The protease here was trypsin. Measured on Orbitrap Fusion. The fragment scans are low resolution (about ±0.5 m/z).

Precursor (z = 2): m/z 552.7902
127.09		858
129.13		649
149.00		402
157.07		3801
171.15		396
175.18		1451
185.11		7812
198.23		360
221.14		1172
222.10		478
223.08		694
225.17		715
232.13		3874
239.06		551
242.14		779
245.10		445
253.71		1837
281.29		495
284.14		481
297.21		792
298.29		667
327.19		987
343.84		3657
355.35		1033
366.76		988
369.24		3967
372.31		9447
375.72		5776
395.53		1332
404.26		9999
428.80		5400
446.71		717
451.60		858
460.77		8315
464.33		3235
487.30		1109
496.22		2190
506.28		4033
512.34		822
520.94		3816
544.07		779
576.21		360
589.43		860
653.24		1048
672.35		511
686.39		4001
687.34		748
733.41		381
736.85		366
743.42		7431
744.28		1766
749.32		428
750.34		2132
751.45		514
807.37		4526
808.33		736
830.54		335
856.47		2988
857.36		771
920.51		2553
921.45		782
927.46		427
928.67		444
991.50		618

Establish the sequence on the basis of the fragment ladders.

The precursor at m/z 552.7902, charge 2+, has a neutral mass of 1103.566 Da.

y fragments, read from the C-terminus, starting with one water and one proton (19.018):
y1 175.18: +156.16 = R
y2 232.13: +56.95 = G
y3 369.24: +137.11 = H
y4 506.28: +137.04 = H
y5 653.24: +146.96 = a gap consistent with F, or M(+15.99)
y6 750.34: +97.10 = P
y7 807.37: +57.03 = G
y8 920.51: +113.14 = L/I
y9 991.50: +70.99 = A
Interval from the last y ion to the full peptide (MH+): 113.07 = L/I

We read the b series from the N-terminus, starting from a proton (1.007):
b2 185.11: +184.10 = a gap consistent with A + L/I, or P + S
b4 355.35: +170.24 = a gap consistent with A + V, or G + L/I

Together the steps give LALGP(146.96 Da)HHGR, with each open stretch written as its mass. L = Leu or Ile.

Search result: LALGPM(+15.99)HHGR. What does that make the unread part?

146.96: M(+15.99), 147.035 by calculation
The peptide's calculated mass is 1103.566 Da.

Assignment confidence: 0.99
Ion assignments: 157.07 (a2 or y1-H2O), 175.18 (y1), 185.11 (b2), 232.13 (y2), 327.19 (y5 2+ or a4), 355.35 (b4), 369.24 (y3), 375.72 (y6 2+), 404.26 (y7 2+), 460.77 (y8 2+), 496.22 (y9 2+), 506.28 (y4), 653.24 (y5), 733.41 (y6-NH3), 750.34 (y6), 751.45 (y6 isotope), 807.37 (y7), 808.33 (y7 isotope), 856.47 (b8-NH3), 857.36 (b8-NH3 isotope), 920.51 (y8), 921.45 (y8 isotope), 991.50 (y9)